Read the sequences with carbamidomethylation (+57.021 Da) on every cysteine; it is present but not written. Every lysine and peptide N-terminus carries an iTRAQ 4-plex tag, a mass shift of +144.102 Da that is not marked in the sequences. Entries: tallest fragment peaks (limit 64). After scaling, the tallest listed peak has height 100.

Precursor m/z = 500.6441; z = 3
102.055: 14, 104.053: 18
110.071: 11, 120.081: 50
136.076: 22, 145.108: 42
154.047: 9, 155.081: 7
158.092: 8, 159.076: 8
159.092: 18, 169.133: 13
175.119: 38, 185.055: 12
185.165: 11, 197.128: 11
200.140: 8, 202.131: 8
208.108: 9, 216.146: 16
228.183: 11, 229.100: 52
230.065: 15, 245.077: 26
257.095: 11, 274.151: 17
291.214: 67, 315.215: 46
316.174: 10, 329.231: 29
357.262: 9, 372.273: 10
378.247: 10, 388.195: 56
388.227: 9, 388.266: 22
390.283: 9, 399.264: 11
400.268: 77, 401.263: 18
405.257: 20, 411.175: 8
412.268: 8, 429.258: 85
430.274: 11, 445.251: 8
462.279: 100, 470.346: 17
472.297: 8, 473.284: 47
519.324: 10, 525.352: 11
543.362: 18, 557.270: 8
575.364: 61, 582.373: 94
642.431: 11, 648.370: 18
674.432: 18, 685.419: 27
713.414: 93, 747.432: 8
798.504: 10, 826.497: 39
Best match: GIPIGMLVLGNK - very high
Mods: only the fixed ones
Backbone bonds with an ion: 11 of 11
Neutral mass: 1498.910 Da
Peak identities: 291.214 is y1, 405.257 is y2, 462.279 is y3, 575.364 is y4, 674.432 is y5, 202.131 is b1, 315.215 is b2, 412.268 is b3, 525.352 is b4, 582.373 is b5, 713.414 is b6, 826.497 is b7, 388.227 is y2-NH3, 445.251 is y3-NH3, 685.419 is a6, 798.504 is a7, 104.053 is M immonium, 145.108 is intact tag

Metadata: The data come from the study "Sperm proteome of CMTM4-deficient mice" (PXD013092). This one is from Mus musculus. Sample conditions: material: sperm; itraq mix: Cmtm4 knockout and wild type. Enzyme: trypsin. Acquisition was done on Q Exactive.